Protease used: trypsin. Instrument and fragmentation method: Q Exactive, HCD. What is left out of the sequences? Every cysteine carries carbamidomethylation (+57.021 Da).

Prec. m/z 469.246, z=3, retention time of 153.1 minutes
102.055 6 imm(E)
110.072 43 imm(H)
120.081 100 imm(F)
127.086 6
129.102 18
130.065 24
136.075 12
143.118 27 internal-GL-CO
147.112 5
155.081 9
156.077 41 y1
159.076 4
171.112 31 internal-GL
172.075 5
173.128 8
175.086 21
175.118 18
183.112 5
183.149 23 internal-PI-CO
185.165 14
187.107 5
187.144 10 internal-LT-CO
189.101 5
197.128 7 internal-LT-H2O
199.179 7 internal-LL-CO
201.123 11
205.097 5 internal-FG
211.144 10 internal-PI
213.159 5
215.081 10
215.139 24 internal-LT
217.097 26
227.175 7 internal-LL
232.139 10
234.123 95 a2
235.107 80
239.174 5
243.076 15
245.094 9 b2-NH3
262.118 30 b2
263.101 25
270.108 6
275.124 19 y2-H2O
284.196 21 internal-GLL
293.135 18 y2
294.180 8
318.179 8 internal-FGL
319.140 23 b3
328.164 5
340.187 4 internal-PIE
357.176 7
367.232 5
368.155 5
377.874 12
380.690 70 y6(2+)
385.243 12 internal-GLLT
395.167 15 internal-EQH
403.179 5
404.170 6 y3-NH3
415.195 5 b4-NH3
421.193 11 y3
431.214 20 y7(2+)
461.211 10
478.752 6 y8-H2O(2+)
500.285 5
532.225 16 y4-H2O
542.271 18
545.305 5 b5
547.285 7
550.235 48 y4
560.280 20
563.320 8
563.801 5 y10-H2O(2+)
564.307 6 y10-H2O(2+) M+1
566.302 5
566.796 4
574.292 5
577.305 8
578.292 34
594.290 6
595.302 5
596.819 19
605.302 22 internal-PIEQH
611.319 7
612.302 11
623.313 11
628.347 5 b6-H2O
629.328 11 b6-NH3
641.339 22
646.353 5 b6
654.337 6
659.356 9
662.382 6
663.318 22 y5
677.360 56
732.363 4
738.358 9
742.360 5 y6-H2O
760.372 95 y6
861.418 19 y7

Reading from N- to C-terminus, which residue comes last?
H (histidine).

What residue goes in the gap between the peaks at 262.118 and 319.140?
The observed gap, 57.022, agrees with the residue mass of glycine (G), 57.021.

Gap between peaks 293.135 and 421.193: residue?
The spacing of 128.058 matches glutamine (Q), whose residue mass is 128.059.

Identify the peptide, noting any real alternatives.
NFGLLTPIEQHH [0.99]

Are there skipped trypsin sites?
No, none.